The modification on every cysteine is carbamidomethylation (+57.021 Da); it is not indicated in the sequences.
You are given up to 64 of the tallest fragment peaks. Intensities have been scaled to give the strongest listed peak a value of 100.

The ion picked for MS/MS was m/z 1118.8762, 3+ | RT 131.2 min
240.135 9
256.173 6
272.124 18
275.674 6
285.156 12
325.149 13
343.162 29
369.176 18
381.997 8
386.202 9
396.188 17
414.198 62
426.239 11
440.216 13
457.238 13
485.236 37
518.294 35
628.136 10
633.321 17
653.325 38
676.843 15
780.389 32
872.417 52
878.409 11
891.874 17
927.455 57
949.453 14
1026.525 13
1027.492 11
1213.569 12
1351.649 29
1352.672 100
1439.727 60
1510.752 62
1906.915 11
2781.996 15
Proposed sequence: AEAAAAPAPAAGPGQMSFTFASPTQVFFDSANVK
Estimated probability: 90%
Formula: C151H224N38O47S; Error: +1.2 ppm; Intensity explained: 76%; Cleavages seen: 13 of 33; Protein: ATP synthase F(1) complex subunit delta, mitochondrial (Atp5f1d, Q9D3D9); Location: 23-56; Species: Mus musculus; Cleavage: one end was not made by the enzyme; Order taken from the database: A1-A3, P7-A8, P9-F20, P23-Q25, S30-K34
Ion assignments: 240.135 is int(AAP) | 272.124 is b3 | 285.156 is int(ANV) | 325.149 is b4-H2O | 343.162 is b4 | 386.202 is a5 | 396.188 is b5-H2O | 414.198 is b5 | 457.238 is a6 | 485.236 is b6 | 518.294 is y5 | 633.321 is y6 | 653.325 is b8 | 676.843 is y12 2+ | 780.389 is y7 | 927.455 is y8 | 1026.525 is y9 | 1351.649 is y26 2+ | 1352.672 is y12 | 1439.727 is y13 | 1510.752 is y14

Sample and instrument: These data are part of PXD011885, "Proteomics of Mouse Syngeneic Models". The sample under study is from Mus musculus. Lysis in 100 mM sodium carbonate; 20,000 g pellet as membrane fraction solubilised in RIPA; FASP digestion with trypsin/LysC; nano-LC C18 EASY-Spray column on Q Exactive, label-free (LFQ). Experimental condition: strain: LLCsr; tumor type: lung cancer; extract: membrane-enriched fraction. Peptides were produced with trypsin as the protease. The spectra come from Q Exactive, and fragmentation was by HCD.